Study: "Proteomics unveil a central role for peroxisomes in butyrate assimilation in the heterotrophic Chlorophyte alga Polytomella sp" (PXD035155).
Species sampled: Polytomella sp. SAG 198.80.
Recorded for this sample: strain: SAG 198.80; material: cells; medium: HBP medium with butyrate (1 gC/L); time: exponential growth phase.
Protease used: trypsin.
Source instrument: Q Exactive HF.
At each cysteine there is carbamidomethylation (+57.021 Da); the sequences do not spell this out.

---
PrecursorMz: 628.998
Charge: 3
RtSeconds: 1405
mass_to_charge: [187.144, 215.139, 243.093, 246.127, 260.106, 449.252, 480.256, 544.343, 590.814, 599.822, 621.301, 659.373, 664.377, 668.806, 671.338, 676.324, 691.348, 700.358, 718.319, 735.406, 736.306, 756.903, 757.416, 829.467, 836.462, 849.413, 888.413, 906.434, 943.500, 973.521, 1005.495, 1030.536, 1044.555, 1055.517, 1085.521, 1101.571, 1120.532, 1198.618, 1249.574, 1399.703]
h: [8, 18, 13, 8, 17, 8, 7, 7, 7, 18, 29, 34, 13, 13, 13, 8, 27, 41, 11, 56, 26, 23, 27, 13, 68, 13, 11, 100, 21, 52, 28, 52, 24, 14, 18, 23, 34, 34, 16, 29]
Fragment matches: 836.462 is y(8), 735.406 is y(7), 973.521 is y(9), 1030.536 is y(10), 700.358 is y(15)²⁺, 1198.618 is y(12), 1399.703 is y(15), 691.348 is y(15)-H2O²⁺, 1101.571 is y(11), 756.903 is y(16)²⁺, 599.822 is y(12)²⁺, 260.106 is b(2), 664.377 is y(6), 590.814 is y(12)-H2O²⁺, 480.256 is y(4)
Rank 1: VCIIGSGPAGHTAAIYAAR (0.99)
Mods: only the fixed ones | Calculated monoisotopic mass: 1883.9676 Da | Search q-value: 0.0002 | Source protein: Thioredoxin reductase (PPAR00522_LOCUS14287, A0A7S0V3V0)